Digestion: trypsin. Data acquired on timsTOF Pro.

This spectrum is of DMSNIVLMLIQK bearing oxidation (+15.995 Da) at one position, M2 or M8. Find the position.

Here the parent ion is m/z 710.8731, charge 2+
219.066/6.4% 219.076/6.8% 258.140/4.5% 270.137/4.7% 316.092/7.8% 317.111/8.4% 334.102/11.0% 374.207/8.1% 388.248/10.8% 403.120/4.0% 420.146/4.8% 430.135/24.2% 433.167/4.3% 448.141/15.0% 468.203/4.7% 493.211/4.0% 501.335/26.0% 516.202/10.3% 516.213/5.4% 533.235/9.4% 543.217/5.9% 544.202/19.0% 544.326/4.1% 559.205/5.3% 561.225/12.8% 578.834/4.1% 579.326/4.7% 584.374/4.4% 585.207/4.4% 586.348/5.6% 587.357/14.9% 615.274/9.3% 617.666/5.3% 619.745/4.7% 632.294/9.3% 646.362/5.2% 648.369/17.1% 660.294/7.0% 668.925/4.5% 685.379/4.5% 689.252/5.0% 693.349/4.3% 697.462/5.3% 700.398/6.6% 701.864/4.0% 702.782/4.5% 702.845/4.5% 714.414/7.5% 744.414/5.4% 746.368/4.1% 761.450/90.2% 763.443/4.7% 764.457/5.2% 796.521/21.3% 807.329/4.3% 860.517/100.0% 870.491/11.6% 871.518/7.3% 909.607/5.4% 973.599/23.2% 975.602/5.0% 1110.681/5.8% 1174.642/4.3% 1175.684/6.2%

The modification lies on M8, hence DMSNIVLM(+15.99)LIQK. Agreement with y6 at 761.450, y7 at 860.517 and y8 at 973.599 is found for M8 but not for M2.

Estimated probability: 0.99
Annotated peaks:
- a2, 219.08
- y2-NH3, 258.14
- b3-H2O, 316.09
- b3, 334.10
- internal-LM(+15.99)L, 374.21
- y3, 388.25
- b4-H2O, 430.14
- b4, 448.14
- y4, 501.34
- a5, 533.24
- b5-H2O, 543.22
- b5-NH3, 544.20
- y9^2, 544.33
- b5, 561.23
- y10-H2O^2, 578.83
- y10-NH3^2, 579.33
- y5, 648.37
- b6, 660.29
- prec-H2O^2, 701.86
- y6-NH3, 744.41
- y6, 761.45
- y7-CH4SO, 796.52
- y7, 860.52
- y8-CH4SO, 909.61
- y8, 973.60
- y10-CH4SO, 1110.68